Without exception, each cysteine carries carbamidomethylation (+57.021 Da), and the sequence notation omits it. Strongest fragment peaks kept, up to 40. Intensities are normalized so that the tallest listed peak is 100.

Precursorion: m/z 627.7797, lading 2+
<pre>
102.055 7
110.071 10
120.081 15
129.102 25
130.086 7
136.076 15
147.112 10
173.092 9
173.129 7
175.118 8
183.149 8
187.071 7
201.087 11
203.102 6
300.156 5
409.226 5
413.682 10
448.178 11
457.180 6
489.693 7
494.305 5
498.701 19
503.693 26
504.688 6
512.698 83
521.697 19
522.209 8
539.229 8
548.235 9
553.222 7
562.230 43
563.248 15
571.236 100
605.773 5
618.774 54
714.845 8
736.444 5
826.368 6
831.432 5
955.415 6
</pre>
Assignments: 826.37 -> y9 | 955.42 -> y10 | 201.09 -> b2 | 300.16 -> b3 | 102.06 -> a1 | 173.09 -> a2 | 618.77 -> prec-H2O^2
What it could be:
- EAVEAAGGTAEVI and a calcium ion in place of two protons (+37.947 Da), position not fixed by the fragments (confidence 40%)
Observed mass: 1253.545 Da

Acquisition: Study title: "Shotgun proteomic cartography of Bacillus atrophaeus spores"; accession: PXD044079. The sample comes from Bacillus atrophaeus ATCC 9372. Sample conditions: strain: ATCC 9372; material: spores; extract: SDS-PAGE single band, trypsin digest. Peptides were produced with trypsin as the protease. MS instrument: Q Exactive HF.